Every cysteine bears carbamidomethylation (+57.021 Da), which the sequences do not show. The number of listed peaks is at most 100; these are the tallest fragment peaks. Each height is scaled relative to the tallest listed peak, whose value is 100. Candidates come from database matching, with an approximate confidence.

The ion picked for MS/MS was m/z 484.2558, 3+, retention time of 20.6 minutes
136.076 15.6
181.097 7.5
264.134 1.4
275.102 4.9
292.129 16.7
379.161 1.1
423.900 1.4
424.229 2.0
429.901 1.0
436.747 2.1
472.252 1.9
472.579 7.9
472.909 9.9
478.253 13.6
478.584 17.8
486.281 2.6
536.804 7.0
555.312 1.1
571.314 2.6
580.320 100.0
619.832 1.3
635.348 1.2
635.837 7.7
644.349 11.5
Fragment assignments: y7++ 436.747; y8++ 486.281; y9++ 536.804; y10++ 580.320; y11++ 644.349; y11+++ 429.901; b2+ 292.129; b3+ 379.161; y10-H2O++ 571.314; y11-H2O++ 635.348; y11-NH3++ 635.837; b2-NH3+ 275.102; a2+ 264.134; parent-H2O+++ 478.253; parent-NH3+++ 478.584; Imm-Y 136.076
Possible identities: {"YQSTVISHGFRR": "strong"}
Mods: none
Mass error: -1.5 ppm
Share of listed intensity explained: 86%
Bonds covered: 5 of 11
Precursor neutral mass: 1449.746 Da

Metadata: Experimental condition: run type: standard. MS/MS fragmentation: HCD. The sample consists of synthetic peptides.